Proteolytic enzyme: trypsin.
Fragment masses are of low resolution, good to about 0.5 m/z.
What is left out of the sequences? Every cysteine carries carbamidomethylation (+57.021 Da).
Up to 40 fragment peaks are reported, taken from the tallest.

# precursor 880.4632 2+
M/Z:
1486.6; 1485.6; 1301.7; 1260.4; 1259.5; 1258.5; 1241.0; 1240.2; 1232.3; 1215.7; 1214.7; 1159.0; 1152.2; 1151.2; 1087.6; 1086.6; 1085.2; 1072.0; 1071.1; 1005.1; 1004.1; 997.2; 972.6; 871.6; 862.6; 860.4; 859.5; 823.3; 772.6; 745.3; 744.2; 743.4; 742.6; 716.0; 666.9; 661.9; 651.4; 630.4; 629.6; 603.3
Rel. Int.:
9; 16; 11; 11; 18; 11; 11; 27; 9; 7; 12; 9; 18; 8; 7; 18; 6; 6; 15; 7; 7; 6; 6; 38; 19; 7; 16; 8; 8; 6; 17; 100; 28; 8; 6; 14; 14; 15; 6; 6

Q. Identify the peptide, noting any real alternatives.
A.
  ESLESGANINAATAVGKK, probability 99%

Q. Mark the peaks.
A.
y14++	651.4
y15++	716.0
y16++	772.6
y9	859.5
y9 iso1	860.4
parent-H2O++	871.6
y10	972.6
y11	1086.6
y11 iso1	1087.6
y13	1214.7
y13 iso1	1215.7
b13	1258.5
y14	1301.7
b16	1485.6
b16 iso1	1486.6